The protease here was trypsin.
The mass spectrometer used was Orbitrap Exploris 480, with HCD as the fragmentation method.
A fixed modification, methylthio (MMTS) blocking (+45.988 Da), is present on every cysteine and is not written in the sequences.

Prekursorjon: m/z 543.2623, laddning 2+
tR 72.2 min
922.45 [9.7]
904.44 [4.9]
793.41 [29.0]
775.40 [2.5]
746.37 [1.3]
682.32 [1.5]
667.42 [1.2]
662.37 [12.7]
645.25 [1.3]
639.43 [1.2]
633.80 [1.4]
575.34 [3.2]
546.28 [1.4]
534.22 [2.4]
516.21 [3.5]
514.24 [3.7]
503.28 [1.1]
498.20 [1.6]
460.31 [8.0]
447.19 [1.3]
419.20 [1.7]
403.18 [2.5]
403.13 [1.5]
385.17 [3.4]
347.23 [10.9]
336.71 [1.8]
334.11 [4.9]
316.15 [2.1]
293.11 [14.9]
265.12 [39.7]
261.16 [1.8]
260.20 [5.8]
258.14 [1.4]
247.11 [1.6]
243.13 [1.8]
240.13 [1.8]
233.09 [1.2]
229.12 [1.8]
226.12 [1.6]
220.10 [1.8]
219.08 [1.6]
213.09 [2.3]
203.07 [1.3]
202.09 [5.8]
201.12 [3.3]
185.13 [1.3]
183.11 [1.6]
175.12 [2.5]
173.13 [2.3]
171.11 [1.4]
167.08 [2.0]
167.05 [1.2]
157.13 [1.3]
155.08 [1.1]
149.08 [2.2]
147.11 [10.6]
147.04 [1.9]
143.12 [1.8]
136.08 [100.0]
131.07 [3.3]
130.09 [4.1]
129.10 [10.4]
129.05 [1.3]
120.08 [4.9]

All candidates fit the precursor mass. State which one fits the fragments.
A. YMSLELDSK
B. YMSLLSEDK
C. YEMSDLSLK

Pick C, YEMSDLSLK. Matched b and y ions by option: 2 for A, 2 for B and 9 for C.

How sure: very strong
Fragment annotation:
129.10 → y1-H2O
130.09 → y1-NH3
136.08 → Y immonium
147.11 → y1
173.13 → LS-CO internal
183.11 → LS-H2O internal
201.12 → LS internal
203.07 → SD internal
219.08 → MS internal
229.12 → DL internal
260.20 → y2
265.12 → a2
293.11 → b2
316.15 → SDL internal
334.11 → MSD internal
347.23 → y3
403.18 → SDLS internal
447.19 → MSDL internal
460.31 → y4
575.34 → y5
662.37 → y6
775.40 → y7-H2O
793.41 → y7
904.44 → y8-H2O
922.45 → y8